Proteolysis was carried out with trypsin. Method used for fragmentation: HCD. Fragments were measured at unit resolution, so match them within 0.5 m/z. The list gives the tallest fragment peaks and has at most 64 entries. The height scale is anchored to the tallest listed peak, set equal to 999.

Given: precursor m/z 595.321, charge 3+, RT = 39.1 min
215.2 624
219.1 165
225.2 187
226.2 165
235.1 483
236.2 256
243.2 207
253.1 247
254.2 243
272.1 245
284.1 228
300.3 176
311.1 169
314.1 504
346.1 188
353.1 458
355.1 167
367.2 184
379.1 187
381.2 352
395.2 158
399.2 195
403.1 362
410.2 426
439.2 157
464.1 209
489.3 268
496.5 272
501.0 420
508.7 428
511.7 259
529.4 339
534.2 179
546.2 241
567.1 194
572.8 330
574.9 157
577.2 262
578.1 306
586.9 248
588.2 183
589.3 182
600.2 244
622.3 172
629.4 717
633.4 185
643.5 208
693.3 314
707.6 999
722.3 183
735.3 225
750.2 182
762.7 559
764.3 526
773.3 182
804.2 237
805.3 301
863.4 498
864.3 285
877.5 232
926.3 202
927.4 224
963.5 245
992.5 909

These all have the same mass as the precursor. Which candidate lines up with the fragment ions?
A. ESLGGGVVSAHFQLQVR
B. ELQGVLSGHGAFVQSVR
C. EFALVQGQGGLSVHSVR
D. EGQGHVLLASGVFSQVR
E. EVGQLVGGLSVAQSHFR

B
Matched b and y ion counts: 6 for A, 11 for B, 2 for C, 8 for D and 4 for E.

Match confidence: very strong
Peaks accounted for: 215.2 is a2, 225.2 is b2-H2O, 243.2 is b2, 410.2 is b4-H2O, 489.3 is y4, 501.0 is y9 2+, 529.4 is y10 2+, 572.8 is y11 2+, 588.2 is y5, 622.3 is b6-H2O, 629.4 is y12 2+, 707.6 is y14 2+, 735.3 is y6, 805.3 is b16 2+, 863.4 is y8, 864.3 is y8 isotope